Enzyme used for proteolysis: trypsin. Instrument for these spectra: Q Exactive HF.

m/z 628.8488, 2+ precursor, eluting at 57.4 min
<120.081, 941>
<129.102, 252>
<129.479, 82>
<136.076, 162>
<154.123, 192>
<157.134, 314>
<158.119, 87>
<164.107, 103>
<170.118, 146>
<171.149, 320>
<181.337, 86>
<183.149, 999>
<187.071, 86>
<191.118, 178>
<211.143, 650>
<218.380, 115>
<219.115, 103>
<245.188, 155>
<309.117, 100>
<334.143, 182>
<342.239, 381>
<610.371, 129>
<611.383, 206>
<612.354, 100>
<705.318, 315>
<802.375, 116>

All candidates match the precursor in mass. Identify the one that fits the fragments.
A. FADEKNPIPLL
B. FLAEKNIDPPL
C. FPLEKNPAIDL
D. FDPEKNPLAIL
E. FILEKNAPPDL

Option A, FADEKNPIPLL. A count of matched b and y ions gives 6 for A, 0 for B, 0 for C, 1 for D and 0 for E.

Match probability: 0.99
Marked peaks:
245.188  y2 +LL
342.239  y3 +P
219.115  b2 +FA
334.143  b3 +D
705.318  b6 +EKN
802.375  b7 +P
191.118  a2
120.081  imm(F)